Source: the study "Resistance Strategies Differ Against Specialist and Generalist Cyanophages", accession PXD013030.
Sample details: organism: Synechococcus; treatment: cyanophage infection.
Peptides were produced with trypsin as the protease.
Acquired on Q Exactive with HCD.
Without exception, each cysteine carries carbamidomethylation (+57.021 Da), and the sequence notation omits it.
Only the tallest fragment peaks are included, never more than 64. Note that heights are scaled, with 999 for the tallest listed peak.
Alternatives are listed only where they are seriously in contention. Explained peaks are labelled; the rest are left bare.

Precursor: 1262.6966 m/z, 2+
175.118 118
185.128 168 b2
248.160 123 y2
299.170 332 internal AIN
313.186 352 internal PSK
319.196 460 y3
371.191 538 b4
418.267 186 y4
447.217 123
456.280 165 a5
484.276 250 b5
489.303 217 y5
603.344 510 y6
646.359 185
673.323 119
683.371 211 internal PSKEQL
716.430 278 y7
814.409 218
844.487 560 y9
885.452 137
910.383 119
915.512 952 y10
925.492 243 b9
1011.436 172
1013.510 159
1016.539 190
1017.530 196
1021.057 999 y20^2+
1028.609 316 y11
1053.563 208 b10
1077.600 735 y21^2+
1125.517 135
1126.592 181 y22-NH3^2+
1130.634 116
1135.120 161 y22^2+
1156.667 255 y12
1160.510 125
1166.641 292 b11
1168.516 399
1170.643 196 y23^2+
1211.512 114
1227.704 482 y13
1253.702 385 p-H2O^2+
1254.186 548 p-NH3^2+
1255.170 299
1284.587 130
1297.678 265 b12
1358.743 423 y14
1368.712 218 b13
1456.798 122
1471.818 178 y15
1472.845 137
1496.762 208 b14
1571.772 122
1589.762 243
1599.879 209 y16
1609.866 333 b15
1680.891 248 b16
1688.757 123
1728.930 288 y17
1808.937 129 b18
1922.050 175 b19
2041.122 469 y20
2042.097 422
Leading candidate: AIADLPSKEQLMAQIAGAINAVATK (confident)
Modifications: none; Elemental formula: C110H190N30O35S; Monoisotopic mass: 2523.3731 Da; Precursor error: +2.2 ppm; Cleavages seen: 19 of 24; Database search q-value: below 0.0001; Observed mass: 2523.379 Da